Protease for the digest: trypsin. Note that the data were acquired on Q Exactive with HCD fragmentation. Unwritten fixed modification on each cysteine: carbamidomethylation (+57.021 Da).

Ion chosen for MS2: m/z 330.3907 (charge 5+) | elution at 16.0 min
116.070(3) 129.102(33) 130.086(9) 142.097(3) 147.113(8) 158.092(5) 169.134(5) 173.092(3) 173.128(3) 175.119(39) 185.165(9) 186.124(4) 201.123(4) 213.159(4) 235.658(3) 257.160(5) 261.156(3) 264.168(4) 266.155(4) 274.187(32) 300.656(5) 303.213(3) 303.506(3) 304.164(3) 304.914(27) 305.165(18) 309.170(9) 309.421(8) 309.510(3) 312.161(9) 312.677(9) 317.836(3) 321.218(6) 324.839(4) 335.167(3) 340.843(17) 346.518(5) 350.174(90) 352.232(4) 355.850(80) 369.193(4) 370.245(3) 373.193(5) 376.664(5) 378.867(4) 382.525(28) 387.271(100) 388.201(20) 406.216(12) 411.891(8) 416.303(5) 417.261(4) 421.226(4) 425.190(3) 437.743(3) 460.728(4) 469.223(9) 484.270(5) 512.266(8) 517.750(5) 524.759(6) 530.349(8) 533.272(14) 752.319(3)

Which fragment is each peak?
175.119: y(1) +R
274.187: y(2) +V
387.271: y(3) +L
186.124: b(2) +KG
317.836: b(8)^3
533.272: b(9)^2 +N
355.850: b(9)^3
388.201: b(10)^3 +P
421.226: b(11)^3 +V
158.092: y(1)-17
257.160: y(2)-17
370.245: y(3)-17
266.155: b(5)-17^2
524.759: b(9)-17^2
185.165: internal VL-28
213.159: internal VL
752.319: internal PHCSRN

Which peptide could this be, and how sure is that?
KGKPHCSRNPVLVR
Match probability: 99%
Could also be: none in contention

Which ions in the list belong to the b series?
b2, b8, b9, b10 and b11.

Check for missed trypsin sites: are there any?
The number of missed sites is 2: after K1 and R8.